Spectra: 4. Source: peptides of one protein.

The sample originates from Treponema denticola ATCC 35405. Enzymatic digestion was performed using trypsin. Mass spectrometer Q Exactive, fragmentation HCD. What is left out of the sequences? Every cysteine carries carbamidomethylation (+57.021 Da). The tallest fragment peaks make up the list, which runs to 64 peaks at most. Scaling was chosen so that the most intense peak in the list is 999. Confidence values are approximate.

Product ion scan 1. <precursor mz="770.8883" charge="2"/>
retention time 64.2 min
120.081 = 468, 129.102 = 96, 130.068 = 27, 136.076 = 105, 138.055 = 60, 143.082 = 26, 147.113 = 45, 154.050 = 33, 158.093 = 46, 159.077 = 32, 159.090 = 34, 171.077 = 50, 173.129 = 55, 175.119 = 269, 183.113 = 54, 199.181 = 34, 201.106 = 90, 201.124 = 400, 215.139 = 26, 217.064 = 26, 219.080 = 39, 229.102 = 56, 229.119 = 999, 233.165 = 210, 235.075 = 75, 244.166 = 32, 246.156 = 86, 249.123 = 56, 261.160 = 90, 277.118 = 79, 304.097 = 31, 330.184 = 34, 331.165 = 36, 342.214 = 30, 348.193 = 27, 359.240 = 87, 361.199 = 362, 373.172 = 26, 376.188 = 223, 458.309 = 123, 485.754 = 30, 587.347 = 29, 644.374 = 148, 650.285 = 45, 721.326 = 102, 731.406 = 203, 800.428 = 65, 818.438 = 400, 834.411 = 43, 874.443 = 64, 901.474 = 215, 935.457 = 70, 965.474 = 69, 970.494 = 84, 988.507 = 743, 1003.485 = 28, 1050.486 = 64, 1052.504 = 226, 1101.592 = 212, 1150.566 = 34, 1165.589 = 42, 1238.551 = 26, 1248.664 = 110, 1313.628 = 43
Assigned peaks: immonium F 120.081, y1-NH3 158.093, y1 175.119, a2 201.124, SM[Oxidation]-H2O internal 217.064, b2 229.119, FL-CO internal 233.165, SM[Oxidation] internal 235.075, y2 246.156, EF-CO internal 249.123, FL internal 261.160, EF internal 277.118, y3-NH3 342.214, a3 348.193, y3 359.240, SGEV internal 373.172, b3 376.188, y4 458.309, y5 587.347, y6 644.374, y7 731.406, y8-H2O 800.428, y8 818.438, y9-CH4SO 901.474, y9 965.474, y10-CH4SO 988.507, y10 1052.504, y11-CH4SO 1101.592, y11 1165.589, y12-CH4SO 1248.664
Likeliest peptide: VEFLSM[Oxidation]SSGEVLAR
Confidence: very strong
Further peaks fit a co-eluting peptide: ISTGMDTLASSDWR (2+), giving y2 361.199, y5 650.285, y6 721.326, y7 834.411, y8 935.457, y9 1050.486, y11 1238.551

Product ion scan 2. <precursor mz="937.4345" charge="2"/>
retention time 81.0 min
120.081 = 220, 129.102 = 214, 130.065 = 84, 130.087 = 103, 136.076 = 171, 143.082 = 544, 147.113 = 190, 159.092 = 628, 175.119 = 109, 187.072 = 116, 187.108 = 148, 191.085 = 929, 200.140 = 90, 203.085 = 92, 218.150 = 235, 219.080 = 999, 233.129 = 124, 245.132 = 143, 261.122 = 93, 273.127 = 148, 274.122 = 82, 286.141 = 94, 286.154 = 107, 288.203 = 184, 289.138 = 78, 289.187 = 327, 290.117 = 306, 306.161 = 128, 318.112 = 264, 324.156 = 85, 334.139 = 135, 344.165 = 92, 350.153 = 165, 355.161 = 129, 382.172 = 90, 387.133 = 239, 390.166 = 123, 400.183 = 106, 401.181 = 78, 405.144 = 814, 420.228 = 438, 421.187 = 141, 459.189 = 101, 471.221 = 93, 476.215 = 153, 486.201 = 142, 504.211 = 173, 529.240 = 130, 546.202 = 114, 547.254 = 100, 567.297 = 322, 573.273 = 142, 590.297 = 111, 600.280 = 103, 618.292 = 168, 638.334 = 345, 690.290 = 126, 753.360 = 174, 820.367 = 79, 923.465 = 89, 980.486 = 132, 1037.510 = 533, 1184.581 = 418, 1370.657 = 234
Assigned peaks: immonium F 120.081, y1-H2O 129.102, y1-NH3 130.087, AA internal 143.082, y1 147.113, immonium W 159.092, AD internal 187.072, a2 191.085, y2-H2O 200.140, MA internal 203.085, y2 218.150, b2 219.080, MAA internal 274.122, ADV internal 286.141, VW internal 286.154, y3 289.187, b3 290.117, MAD internal 318.112, DAF internal 334.139, AFM internal 350.153, b4-H2O 387.133, DVW internal 401.181, b4 405.144, y4 420.228, a5 476.215, b5-H2O 486.201, b5 504.211, y5 567.297, y6 638.334, b6 690.290, y7 753.360, y9 923.465, y10 980.486, y11 1037.510, y12 1184.581, y13 1370.657
Likeliest peptide: SMADVWFGGGLDAFMAAK
Confidence: very strong

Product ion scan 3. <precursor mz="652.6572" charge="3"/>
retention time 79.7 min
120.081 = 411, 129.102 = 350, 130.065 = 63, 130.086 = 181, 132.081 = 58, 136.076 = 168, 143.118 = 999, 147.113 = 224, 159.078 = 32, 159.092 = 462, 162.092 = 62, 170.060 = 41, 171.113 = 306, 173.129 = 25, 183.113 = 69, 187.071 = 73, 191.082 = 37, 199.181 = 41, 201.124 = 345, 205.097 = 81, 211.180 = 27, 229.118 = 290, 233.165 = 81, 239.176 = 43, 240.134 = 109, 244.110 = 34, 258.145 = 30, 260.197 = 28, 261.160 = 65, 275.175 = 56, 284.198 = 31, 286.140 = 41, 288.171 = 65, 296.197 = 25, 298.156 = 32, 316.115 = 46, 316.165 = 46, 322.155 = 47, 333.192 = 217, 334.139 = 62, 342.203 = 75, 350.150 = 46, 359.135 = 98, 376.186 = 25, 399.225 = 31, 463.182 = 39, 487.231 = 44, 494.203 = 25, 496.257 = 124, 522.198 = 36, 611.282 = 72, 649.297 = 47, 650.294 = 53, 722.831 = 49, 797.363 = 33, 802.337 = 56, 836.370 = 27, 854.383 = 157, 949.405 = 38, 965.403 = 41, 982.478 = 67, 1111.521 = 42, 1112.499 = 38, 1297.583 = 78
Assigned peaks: immonium F 120.081, y1-H2O 129.102, y1-NH3 130.086, immonium Y 136.076, a2 143.118, y1 147.113, GE-CO internal 159.078, immonium W 159.092, b2 171.113, GE internal 187.071, LD-CO internal 201.124, FG internal 205.097, LD internal 229.118, LF-CO internal 233.165, EK-H2O internal 240.134, GW internal 244.110, EK internal 258.145, LF internal 261.160, b3 284.198, GEE internal 316.115, y2-NH3 316.165, YW-CO internal 322.155, y2 333.192, FGE internal 334.139, LLD internal 342.203, YW internal 350.150, GWD internal 359.135, DLF internal 376.186, b4 399.225, FGEE internal 463.182, KGWD internal 487.231, y3 496.257, GWDY internal 522.198, y4 611.282, y10++ 649.297, y11++ 722.831, y5 797.363, y6-H2O 836.370, y6 854.383, y7 982.478, y8 1111.521, y10 1297.583
Likeliest peptide: GLLDLFGEEKGWDYWK
Confidence: very strong

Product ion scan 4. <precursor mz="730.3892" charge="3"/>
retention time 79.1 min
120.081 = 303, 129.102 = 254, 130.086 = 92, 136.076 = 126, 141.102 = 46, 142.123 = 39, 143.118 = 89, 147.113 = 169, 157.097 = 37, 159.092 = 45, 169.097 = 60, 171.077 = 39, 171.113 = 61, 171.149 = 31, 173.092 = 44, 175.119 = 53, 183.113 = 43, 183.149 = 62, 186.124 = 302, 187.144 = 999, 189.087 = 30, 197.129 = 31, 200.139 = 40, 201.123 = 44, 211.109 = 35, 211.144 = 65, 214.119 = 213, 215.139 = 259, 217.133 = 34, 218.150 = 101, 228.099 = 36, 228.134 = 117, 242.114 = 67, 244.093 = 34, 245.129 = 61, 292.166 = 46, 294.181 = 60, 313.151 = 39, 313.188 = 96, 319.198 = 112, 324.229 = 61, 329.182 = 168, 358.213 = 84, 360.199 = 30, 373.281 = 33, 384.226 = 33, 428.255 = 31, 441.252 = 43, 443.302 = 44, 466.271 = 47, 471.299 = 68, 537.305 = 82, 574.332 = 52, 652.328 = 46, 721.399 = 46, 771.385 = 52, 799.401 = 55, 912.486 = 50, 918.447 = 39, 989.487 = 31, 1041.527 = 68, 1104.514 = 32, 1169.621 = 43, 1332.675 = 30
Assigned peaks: immonium F 120.081, y1-H2O 129.102, y1-NH3 130.086, immonium Y 136.076, VA-CO internal 143.118, y1 147.113, TS-H2O internal 171.077, VA internal 171.113, AT internal 173.092, NV-CO internal 186.124, a2 187.144, TS internal 189.087, b2-H2O 197.129, y2-H2O 200.139, y2-NH3 201.123, NV internal 214.119, b2 215.139, y2 218.150, LN internal 228.134, YK internal 292.166, NVV internal 313.188, y3 319.198, b3 329.182, NVVA internal 384.226, b4 428.255, y4 466.271, y5 537.305, y6 652.328, y7 799.401, y8 912.486, y9 1041.527, y10 1169.621, y11 1332.675
Likeliest peptide: TLNVVATSAYKELFDAFTAK
Confidence: very strong

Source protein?
ABC transporter, periplasmic substrate-binding protein (TDE_0386, Q73QQ7).

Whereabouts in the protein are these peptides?
TLNVVATSAYKELFDAFTAK (35-54), VEFLSMSSGEVLAR (59-72), SMADVWFGGGLDAFMAAK (79-96), GLLDLFGEEKGWDYWK (180-195).

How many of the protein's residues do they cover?
covered=68; length=338 residues; coverage=20%